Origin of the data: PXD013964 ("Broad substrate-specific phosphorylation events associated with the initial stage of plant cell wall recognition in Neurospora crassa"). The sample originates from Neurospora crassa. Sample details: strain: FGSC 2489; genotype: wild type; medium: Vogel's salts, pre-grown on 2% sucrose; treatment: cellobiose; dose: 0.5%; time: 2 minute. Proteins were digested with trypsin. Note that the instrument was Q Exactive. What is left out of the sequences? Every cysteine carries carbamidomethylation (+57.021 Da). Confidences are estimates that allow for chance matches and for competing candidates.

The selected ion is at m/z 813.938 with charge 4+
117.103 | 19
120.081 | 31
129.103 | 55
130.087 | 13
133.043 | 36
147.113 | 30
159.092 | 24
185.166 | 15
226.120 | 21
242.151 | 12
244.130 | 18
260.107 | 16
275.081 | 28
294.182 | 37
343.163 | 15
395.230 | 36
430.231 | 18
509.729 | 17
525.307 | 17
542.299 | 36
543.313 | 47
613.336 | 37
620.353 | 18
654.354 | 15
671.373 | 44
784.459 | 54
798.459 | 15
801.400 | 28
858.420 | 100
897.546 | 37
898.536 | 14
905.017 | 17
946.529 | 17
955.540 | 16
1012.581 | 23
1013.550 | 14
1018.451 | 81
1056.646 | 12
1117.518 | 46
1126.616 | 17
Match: VSDKIQLIDNLLDKVNTLIVCGGMAFTFK
Probability: 99%
Competing matches: -
PTMs: only the fixed ones | Molecular formula: C146H242N36O43S2 | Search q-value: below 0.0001 | Organism: Neurospora crassa | Neutral mass: 3251.723 Da | Order taken from the database: V1-K4, D9-N10, L12-K14, V15-N16, G23-M24
Annotated peaks:
imm. F: 120.081
y(1)-H2O+: 129.103
y(1)-NH3+: 130.087
imm. C(cam): 133.043
y(1)+: 147.113
internal IQ: 242.151
internal DK: 244.130
internal VC: 260.107
internal CGG: 275.081
y(2)+: 294.182
internal IDN: 343.163
y(3)+: 395.230
b(4)+: 430.231
y(9)++: 509.729
b(5)-H2O+: 525.307
y(4)+: 542.299
b(5)+: 543.313
y(5)+: 613.336
b(11)++: 620.353
b(6)-NH3+: 654.354
b(6)+: 671.373
b(7)+: 784.459
b(14)++: 798.459
y(7)+: 801.400
y(8)+: 858.420
b(8)+: 897.546
b(16)++: 905.017
b(17)-H2O++: 946.529
b(17)++: 955.540
y(9)+: 1018.451
y(10)+: 1117.518
b(10)+: 1126.616